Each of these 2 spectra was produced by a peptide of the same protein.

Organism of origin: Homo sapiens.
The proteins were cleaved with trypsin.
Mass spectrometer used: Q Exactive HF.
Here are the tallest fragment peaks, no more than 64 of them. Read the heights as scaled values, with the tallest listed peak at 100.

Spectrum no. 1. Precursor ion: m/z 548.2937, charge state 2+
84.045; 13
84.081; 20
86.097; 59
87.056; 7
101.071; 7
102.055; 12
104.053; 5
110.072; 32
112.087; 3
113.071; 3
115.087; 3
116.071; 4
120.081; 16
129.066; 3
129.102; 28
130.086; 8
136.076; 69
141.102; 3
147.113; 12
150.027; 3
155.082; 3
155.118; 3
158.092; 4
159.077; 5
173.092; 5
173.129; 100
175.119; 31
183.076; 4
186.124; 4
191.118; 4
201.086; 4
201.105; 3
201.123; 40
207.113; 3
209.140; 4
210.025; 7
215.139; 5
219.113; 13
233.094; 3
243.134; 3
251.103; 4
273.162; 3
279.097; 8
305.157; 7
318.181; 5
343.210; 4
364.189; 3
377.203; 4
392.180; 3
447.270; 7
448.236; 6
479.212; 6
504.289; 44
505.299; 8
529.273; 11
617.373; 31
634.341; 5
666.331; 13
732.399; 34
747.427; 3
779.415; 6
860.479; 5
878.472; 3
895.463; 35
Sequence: SLYN[+0.9840]LGGSKR [99%]
Fragment annotation: 84.081 [immonium K-NH3]; 86.097 [immonium L/I]; 112.087 [immonium R-NH3]; 136.076 [immonium Y]; 158.092 [y1-NH3]; 173.129 [a2]; 175.119 [y1]; 201.123 [b2]; 251.103 [int. YN[+0.9840]-CO]; 279.097 [int. YN[+0.9840]]; 364.189 [b3]; 392.180 [int. LYN[+0.9840]]; 447.270 [y4]; 448.236 [y8++]; 479.212 [b4]; 504.289 [y5]; 617.373 [y6]; 732.399 [y7]; 895.463 [y8]

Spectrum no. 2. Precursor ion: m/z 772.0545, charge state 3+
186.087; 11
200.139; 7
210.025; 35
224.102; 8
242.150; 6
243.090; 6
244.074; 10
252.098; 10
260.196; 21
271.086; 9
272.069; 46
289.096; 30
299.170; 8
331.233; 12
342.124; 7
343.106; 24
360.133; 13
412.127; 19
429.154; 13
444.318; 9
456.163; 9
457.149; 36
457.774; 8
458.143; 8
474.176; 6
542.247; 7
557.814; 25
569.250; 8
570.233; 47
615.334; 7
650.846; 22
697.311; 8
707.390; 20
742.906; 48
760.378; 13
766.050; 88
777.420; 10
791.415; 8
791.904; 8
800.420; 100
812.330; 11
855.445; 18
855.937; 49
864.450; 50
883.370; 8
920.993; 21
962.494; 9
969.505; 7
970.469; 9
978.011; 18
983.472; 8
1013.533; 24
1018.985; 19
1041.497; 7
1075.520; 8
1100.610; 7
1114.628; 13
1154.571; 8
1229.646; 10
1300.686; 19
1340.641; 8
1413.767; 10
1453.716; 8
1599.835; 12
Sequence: QC[+57.0215]ANLQN[+0.9840]AIADAEQRGELALK [99%]
Fragment annotation: 186.087 [int. AN]; 242.150 [int. LQ]; 260.196 [y2]; 271.086 [b2-H2O]; 272.069 [b2-NH3]; 289.096 [b2]; 299.170 [int. ANL]; 331.233 [y3]; 342.124 [b3-H2O]; 343.106 [b3-NH3]; 360.133 [b3]; 444.318 [y4]; 456.163 [b4-H2O]; 457.149 [b4-NH3]; 457.774 [y8++]; 474.176 [b4]; 557.814 [y10++]; 569.250 [b5-H2O]; 570.233 [b5-NH3]; 615.334 [y11++]; 650.846 [y12++]; 697.311 [b6-H2O]; 707.390 [y13++]; 742.906 [y14++]; 766.050 [parent-H2O+++]; 791.415 [y15-H2O++]; 791.904 [y15-NH3++]; 800.420 [y15++]; 812.330 [b7-H2O]; 855.445 [y16-H2O++]; 855.937 [y16-NH3++]; 864.450 [y16++]; 883.370 [b8-H2O]; 920.993 [y17++]; 969.505 [y18-NH3++]; 978.011 [y18++]; 1013.533 [y19++]; 1018.985 [b19-H2O++]; 1075.520 [b20-H2O++]; 1114.628 [y10]; 1229.646 [y11]; 1300.686 [y12]; 1413.767 [y13]; 1599.835 [y15]

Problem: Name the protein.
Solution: Keratin, type II cytoskeletal 5 (KRT5, P13647).

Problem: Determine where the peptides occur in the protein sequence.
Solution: SLYNLGGSKR (64-73), QCANLQNAIADAEQRGELALK (406-426).

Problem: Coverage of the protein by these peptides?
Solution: Coverage by residue: 31 of 590 (5%).